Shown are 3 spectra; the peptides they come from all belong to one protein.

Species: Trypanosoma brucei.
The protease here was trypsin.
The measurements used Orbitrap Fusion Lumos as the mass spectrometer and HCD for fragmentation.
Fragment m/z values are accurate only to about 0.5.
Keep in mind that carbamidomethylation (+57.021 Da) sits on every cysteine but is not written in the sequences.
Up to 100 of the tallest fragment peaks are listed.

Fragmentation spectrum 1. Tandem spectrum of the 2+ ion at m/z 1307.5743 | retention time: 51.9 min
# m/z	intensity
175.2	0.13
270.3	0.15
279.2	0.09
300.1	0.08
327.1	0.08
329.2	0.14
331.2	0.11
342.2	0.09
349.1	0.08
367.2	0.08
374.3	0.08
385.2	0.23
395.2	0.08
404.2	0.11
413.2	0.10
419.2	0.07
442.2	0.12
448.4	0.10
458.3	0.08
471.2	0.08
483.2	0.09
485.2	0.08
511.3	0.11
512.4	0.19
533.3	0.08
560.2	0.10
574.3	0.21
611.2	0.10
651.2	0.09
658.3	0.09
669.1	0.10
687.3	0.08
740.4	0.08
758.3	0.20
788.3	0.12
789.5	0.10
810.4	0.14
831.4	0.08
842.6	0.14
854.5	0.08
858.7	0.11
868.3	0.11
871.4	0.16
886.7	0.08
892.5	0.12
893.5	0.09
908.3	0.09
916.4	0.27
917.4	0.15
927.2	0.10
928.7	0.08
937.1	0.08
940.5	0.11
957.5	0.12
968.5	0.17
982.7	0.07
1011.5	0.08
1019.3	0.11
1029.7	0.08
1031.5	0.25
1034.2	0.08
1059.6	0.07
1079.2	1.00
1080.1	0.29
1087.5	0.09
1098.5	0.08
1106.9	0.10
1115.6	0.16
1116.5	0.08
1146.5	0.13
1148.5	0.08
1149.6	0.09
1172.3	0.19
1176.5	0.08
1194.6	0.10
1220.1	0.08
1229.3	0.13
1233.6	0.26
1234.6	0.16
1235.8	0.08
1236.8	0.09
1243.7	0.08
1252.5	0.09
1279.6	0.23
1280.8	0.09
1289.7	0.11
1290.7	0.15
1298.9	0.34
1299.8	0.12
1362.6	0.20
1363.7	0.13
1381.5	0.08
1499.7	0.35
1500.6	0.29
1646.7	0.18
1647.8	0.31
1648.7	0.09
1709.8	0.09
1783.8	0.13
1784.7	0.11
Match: SALGEPFEHFHESDDSAFYICR (prob. 0.99)
Identified fragments: 1079.2 is y(17) 2+ | 1499.7 is y(12) | 1298.9 is p-H2O 2+ | 1500.6 is y(12) isotope | 916.4 is y(7) | 1233.6 is y(10) | 1031.5 is y(8) | 758.3 is y(5) | 1362.6 is y(11) | 1172.3 is y(19) 2+ | 1646.7 is y(13) | 968.5 is b(9) | 1115.6 is b(10) | 917.4 is y(7) isotope | 329.2 is b(4) | 1783.8 is y(14) | 1146.5 is y(9) | 175.2 is y(1) | 892.5 is y(14) 2+ | 1784.7 is y(14) isotope | 940.5 is a(9) | 611.2 is y(4) | 448.4 is y(3) | 1087.5 is a(10) | 1252.5 is b(11) | 1116.5 is b(10) isotope | 740.4 is y(5)-H2O | 831.4 is b(8) | 458.3 is b(5) | 1381.5 is b(12)

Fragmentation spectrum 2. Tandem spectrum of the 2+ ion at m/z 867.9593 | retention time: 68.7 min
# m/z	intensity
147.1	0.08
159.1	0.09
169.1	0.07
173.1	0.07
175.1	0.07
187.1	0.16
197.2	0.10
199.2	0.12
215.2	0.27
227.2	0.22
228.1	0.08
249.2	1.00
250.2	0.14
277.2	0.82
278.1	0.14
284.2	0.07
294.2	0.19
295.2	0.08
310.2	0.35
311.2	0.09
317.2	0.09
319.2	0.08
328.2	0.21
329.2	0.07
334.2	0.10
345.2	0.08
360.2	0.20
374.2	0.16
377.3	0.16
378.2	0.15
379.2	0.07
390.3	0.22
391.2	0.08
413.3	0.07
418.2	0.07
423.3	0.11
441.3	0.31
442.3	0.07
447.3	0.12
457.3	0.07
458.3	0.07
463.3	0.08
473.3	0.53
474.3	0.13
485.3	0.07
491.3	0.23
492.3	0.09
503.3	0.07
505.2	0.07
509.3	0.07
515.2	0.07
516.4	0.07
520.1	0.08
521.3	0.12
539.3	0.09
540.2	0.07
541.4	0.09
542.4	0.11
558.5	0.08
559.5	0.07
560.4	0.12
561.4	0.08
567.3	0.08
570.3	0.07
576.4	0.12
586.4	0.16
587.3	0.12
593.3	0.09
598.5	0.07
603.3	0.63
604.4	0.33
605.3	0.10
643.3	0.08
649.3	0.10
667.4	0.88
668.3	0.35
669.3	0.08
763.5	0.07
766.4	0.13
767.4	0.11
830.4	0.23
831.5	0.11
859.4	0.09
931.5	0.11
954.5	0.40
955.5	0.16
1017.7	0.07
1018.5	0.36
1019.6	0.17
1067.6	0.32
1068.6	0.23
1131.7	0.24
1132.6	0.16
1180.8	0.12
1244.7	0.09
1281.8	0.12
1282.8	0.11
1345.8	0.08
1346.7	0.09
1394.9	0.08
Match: YILTLISTYPEFM[+15.9949]K (prob. 0.99)
Identified fragments: 249.2 is a(2) | 667.4 is y(5) | 277.2 is b(2) | 473.3 is b(4)-H2O | 1018.5 is y(8) | 668.3 is y(5) isotope | 441.3 is y(3) | 1131.7 is y(9) | 491.3 is b(4) | 830.4 is y(6) | 390.3 is b(3) | 294.2 is y(2) | 1019.6 is y(8) isotope | 1132.6 is y(9) isotope | 586.4 is b(5)-H2O | 474.3 is b(4)-H2O isotope | 576.4 is a(5) | 931.5 is y(7) | 423.3 is y(3)-H2O | 831.5 is y(6) isotope | 649.3 is y(5)-H2O | 1244.7 is y(10) | 492.3 is b(4) isotope | 1345.8 is y(11) | 463.3 is a(4) | 147.1 is y(1) | 457.3 is y(7)-H2O 2+ | 442.3 is y(3) isotope | 570.3 is y(4)

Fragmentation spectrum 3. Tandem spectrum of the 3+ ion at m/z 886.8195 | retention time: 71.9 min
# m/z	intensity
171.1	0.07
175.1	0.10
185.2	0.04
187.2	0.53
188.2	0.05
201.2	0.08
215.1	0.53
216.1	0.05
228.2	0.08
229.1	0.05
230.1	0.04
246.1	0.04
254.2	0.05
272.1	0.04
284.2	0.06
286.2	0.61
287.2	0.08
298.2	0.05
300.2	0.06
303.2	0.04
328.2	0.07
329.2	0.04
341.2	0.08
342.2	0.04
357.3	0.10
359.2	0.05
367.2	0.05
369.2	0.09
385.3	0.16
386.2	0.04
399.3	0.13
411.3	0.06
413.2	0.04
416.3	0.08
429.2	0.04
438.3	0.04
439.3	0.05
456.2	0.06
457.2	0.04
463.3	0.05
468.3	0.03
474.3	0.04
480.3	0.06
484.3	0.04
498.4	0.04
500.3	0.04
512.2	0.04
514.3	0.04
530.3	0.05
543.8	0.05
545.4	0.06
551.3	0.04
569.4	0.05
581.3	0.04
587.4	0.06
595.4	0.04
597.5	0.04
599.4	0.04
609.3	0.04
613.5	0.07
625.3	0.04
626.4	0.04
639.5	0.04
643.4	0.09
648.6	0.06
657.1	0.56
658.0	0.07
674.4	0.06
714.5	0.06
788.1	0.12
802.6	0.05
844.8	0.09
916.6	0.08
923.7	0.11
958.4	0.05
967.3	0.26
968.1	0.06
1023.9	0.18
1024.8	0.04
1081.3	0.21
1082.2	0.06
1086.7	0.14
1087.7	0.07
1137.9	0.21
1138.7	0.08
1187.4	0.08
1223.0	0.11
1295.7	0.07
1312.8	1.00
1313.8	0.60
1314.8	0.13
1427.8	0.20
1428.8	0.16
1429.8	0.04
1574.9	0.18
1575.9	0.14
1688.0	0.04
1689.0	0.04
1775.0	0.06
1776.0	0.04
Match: TLAVLDISASLFDPEGLNKEELKR (prob. 0.99)
Identified fragments: 1312.8 is y(11) | 286.2 is b(3) | 1313.8 is y(11) isotope | 657.1 is y(11) 2+ | 187.2 is a(2) | 215.1 is b(2) | 967.3 is y(17) 2+ | 1137.9 is y(20) 2+ | 1081.3 is y(19) 2+ | 1427.8 is y(12) | 1574.9 is y(13) | 1023.9 is y(18) 2+ | 1428.8 is y(12) isotope | 385.3 is b(4) | 1086.7 is y(9) | 1575.9 is y(13) isotope | 399.3 is y(3)-NH3 | 788.1 is y(13) 2+ | 923.7 is y(16) 2+ | 1223.0 is y(22) 2+ | 175.1 is y(1) | 357.3 is a(4) | 844.8 is y(14) 2+ | 416.3 is y(3) | 916.6 is y(7) | 1187.4 is y(21) 2+ | 613.5 is b(6) | 1295.7 is y(11)-NH3 | 1087.7 is y(9) isotope | 674.4 is y(5) | 714.5 is y(12) 2+ | 545.4 is y(4) | 1775.0 is y(15) | 802.6 is y(6) | 1688.0 is y(14) | 386.2 is b(4) isotope | 1776.0 is y(15) isotope | 498.4 is b(5) | 1689.0 is y(14) isotope | 595.4 is b(6)-H2O

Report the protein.
NAD-specific glutamate dehydrogenase (Tb09.160.4310, Q38EX6).

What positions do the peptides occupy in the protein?
SALGEPFEHFHESDDSAFYICR (88-109), YILTLISTYPEFMK (357-370), TLAVLDISASLFDPEGLNKEELKR (663-686).

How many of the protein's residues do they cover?
The covered part amounts to 60 of 992 residues (6%).